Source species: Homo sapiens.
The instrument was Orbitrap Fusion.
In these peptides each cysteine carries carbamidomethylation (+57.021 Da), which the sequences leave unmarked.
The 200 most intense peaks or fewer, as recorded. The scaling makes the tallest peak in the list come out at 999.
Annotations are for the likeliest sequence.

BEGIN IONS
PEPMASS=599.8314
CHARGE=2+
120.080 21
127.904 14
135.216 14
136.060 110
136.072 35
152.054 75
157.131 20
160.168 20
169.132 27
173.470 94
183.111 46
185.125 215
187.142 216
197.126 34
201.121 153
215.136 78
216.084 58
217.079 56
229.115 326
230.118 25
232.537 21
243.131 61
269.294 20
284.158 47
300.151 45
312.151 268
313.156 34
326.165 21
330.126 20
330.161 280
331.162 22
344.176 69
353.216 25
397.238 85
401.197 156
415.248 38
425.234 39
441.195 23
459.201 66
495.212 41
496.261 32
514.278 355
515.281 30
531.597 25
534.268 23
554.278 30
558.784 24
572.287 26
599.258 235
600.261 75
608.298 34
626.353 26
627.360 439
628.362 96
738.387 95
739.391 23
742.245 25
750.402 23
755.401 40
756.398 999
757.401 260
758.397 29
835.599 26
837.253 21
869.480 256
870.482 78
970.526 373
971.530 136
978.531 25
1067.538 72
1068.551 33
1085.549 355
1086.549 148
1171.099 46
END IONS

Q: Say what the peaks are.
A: y1 (185.125), y2 (300.151), y3 (401.197), y4 (514.278), y5 (627.360), y6 (756.398), y7 (869.480), y8 (970.526), y9 (1085.549), b2 (229.115), b3 (330.161), b5 (572.287), y4-18 (496.261), y6-18 (738.387), y9-18 (1067.538), y9-18^2 (534.268), b3-18 (312.151), b4-18 (425.234), b5-18 (554.278), a2 (201.121), int(TI-28) (187.142), int(TI-18) (197.126), int(TI) (215.136), int(DT) (217.079), int(IE) (243.131), int(TIE-18) (326.165), int(TIE) (344.176), int(DTIE) (459.201), b2 M+1 (230.118), b3-18 M+1 (313.156), b3 M+1 (331.162), y4 M+1 (515.281), y5 M+1 (628.362), y6-18 M+1 (739.391), y6 M+1 (757.401), y6 M+2 (758.397), y7 M+1 (870.482), y8 M+1 (971.530), y9-18 M+1 (1068.551), y9 M+1 (1086.549)

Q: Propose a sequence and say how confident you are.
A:
* IDTIEIITDR[Label:13C(6)15N(4)] 99%

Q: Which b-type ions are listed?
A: b2, b3 and b5.

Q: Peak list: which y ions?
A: y1, y2, y3, y4, y5, y6, y7, y8 and y9.

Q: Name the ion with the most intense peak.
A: The ion y6 gives the peak at m/z 756.398; it corresponds to the last 6 residues (EIITDR), charge 1+.